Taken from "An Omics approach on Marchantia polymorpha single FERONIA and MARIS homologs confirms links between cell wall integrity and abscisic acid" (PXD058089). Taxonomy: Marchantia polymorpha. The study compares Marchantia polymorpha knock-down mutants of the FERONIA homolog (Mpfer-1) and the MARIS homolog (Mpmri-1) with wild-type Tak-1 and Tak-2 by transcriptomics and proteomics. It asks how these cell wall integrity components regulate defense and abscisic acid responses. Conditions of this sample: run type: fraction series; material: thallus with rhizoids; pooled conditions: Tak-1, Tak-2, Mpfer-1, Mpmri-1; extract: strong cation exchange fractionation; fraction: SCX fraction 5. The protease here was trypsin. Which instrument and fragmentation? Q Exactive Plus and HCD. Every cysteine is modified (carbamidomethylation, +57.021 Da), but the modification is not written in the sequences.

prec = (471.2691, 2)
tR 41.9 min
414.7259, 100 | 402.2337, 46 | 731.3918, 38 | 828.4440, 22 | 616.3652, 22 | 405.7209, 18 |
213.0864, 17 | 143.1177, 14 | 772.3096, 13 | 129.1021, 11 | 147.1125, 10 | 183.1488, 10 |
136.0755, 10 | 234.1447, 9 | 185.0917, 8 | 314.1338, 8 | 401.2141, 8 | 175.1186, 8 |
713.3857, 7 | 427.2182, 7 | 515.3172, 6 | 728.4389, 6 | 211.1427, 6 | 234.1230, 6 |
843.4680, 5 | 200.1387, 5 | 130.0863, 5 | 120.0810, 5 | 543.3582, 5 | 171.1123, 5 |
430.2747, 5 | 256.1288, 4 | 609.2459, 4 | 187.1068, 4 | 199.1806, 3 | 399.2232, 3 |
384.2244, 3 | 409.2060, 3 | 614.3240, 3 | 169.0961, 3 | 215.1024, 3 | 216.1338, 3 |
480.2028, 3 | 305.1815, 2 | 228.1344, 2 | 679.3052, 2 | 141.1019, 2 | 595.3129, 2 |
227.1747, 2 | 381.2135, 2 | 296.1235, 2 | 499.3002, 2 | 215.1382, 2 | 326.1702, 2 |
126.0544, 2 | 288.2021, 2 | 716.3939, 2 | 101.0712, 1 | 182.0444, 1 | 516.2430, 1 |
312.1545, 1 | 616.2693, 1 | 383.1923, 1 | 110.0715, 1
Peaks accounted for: 147.11 [y1+] | 234.14 [y2+] | 305.18 [y3+] | 402.23 [y4+] | 515.32 [y5+] | 616.37 [y6+] | 731.39 [y7+] | 828.44 [y8+] | 414.73 [y8++] | 211.14 [b2+] | 326.17 [b3+] | 427.22 [b4+] | 129.10 [y1-H2O+] | 130.09 [y1-NH3+] | 216.13 [y2-H2O+] | 384.22 [y4-H2O+] | 713.39 [y7-H2O+] | 405.72 [y8-H2O++] | 409.21 [b4-H2O+] | 183.15 [a2+] | 399.22 [a4+] | 141.10 [internal PA-CO] | 169.10 [internal PA] | 185.09 [internal PD-CO] | 213.09 [internal PD] | 215.14 [internal TL] | 256.13 [internal PAS] | 296.12 [internal PDT-H2O] | 314.13 [internal PDT]
Interpretation: LPDTLPASK [secure, 99%]
PTMs: none
Molecular formula: C42H72N10O14
Precursor mass error: +0.7 ppm
Share of listed intensity explained: 73%
From protein: CTLH domain-containing protein (AXG93_392s1340, A0A176WRY7)
Protein's organism: Marchantia polymorpha
Observed mass: 940.524 Da
Order not shown by the fragments: none